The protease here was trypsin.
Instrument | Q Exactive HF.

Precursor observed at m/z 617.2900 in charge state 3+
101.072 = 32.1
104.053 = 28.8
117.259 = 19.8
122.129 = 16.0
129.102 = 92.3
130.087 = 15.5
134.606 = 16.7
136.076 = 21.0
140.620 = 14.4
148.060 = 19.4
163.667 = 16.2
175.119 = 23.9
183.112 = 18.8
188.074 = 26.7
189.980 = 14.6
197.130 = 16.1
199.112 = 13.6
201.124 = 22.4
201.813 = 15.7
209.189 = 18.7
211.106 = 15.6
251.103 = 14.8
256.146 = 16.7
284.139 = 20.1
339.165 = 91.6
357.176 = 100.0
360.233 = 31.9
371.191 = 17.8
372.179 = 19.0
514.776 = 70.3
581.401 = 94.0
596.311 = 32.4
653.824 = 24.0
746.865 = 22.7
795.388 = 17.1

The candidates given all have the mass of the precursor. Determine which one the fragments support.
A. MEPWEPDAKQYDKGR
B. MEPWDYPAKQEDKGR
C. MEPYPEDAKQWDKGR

MEPWDYPAKQEDKGR, labeled B.

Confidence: 0.99
Annotated peaks:
immonium Q 101.072
immonium M 104.053
immonium Y 136.076
y1+ 175.119
y3+ 360.233
y9++ 514.776
y10++ 596.311
y11++ 653.824
y12++ 746.865
y13++ 795.388